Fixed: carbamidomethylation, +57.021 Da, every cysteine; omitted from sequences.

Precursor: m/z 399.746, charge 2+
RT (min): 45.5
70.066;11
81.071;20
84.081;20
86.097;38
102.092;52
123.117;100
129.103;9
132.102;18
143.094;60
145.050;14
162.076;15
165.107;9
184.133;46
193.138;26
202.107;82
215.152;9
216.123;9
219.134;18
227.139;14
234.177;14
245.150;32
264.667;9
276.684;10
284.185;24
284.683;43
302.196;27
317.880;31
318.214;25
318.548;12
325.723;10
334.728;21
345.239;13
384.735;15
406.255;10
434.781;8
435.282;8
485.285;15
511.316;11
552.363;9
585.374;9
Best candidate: GPVRGISL
Chance of being right: 0.25
Other possibilities: nothing close
Measured neutral mass: 797.477 Da
Interpreted peaks: 70.066 is P immonium | 86.097 is L/I immonium | 132.102 is y1+ | 219.134 is y2+

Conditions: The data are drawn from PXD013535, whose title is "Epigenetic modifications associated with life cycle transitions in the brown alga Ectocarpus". The sample was sourced from Ectocarpus siliculosus. The sample: strain: Ec32; material: histones from isolated nuclei; extract: acid-extracted histones, SDS-PAGE gel band, protease digest. Enzymatic digestion was performed using trypsin. Instrument and fragmentation method: Q Exactive HF-X, HCD.